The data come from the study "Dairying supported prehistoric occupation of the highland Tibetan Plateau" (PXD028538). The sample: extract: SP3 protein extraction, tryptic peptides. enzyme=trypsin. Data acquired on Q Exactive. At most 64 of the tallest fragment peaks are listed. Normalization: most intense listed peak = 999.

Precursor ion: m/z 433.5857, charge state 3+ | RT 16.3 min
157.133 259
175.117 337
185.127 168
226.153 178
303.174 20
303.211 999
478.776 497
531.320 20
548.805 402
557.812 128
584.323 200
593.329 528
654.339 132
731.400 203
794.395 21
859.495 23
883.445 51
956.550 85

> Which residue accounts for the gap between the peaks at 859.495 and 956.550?
They sit 97.055 apart, and that matches proline (P) (residue mass 97.053).

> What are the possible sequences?
IAGTPKAEIDKR (near certain)

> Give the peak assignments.
303.211: y2
593.329: y11^2
478.776: y8^2
548.805: y10-H2O^2
175.117: y1
157.133: a2
731.400: y6
584.323: y11-H2O^2
226.153: internal-PK
185.127: b2
654.339: internal-PKAEID
557.812: y10^2
956.550: y8
859.495: y7
531.320: y4